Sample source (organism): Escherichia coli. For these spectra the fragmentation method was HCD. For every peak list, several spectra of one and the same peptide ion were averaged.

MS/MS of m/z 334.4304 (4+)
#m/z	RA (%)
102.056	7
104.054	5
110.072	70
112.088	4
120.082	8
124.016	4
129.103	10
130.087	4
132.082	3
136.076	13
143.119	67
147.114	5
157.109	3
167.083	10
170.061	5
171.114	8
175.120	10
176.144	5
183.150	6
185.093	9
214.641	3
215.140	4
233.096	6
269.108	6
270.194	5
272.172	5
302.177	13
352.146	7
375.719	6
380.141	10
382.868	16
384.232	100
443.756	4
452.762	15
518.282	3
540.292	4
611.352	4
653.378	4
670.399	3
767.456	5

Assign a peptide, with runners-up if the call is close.
GLEMHPLERPR 99%

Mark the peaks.
102.056: imm E | 104.054: imm M | 110.072: imm H | 112.088: imm R-17 | 143.119: a2 | 157.109: y1-18 | 171.114: b2 | 175.120: y1 | 214.641: y3^2 | 269.108: internal-MH | 272.172: y2 | 302.177: y7^3 | 375.719: y6-17^2 | 384.232: y6^2 | 443.756: y7-18^2 | 452.762: y7^2 | 518.282: y8^2 | 540.292: y4-17 | 653.378: y5-17 | 670.399: y5 | 767.456: y6

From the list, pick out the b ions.
b2.

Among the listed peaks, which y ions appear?
y1, y2, y3, y5, y6, y7 and y8.